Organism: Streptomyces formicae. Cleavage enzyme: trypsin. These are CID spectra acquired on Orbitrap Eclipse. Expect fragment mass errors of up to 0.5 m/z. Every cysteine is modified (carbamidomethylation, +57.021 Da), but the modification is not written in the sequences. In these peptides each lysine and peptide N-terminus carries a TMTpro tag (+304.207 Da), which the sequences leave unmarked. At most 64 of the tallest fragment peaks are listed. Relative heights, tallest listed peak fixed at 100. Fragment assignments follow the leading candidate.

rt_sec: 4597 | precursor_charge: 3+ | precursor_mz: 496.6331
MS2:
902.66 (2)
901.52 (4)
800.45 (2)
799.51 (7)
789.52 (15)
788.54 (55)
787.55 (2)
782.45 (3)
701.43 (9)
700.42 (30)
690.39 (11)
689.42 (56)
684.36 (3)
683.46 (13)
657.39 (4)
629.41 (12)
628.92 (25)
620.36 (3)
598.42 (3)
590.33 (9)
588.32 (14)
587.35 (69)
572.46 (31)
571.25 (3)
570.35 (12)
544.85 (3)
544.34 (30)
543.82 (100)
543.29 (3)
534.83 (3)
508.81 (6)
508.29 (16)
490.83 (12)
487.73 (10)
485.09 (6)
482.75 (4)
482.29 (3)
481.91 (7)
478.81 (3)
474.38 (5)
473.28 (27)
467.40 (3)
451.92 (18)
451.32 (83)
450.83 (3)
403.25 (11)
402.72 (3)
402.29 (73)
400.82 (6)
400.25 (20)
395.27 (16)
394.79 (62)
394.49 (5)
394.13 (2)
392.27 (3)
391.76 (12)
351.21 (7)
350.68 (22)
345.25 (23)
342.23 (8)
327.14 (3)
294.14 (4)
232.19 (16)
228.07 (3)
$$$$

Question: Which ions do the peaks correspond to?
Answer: 232.19 y2, 294.14 y6(2+), 345.25 y3, 350.68 y7(2+), 394.79 b5(2+), 400.25 y8(2+), 402.29 y4, 451.32 b6(2+), 473.28 y5, 474.38 y5 M+1, 490.83 precursor-H2O(3+), 508.29 b7(2+), 543.82 b8(2+), 570.35 y6-NH3, 571.25 y6-NH3 M+1, 572.46 b9(2+), 587.35 y6, 588.32 y6 M+1, 590.33 b3, 628.92 b10(2+), 657.39 b11(2+), 689.42 b4, 690.39 b4 M+1, 700.42 y7, 701.43 y7 M+1, 782.45 y8-NH3, 788.54 b5, 789.52 b5 M+1, 799.51 y8, 800.45 y8 M+1, 901.52 b6, 902.66 b6 M+1

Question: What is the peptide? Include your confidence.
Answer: IDGVVLNAGIGR
Confidence: very strong, 99%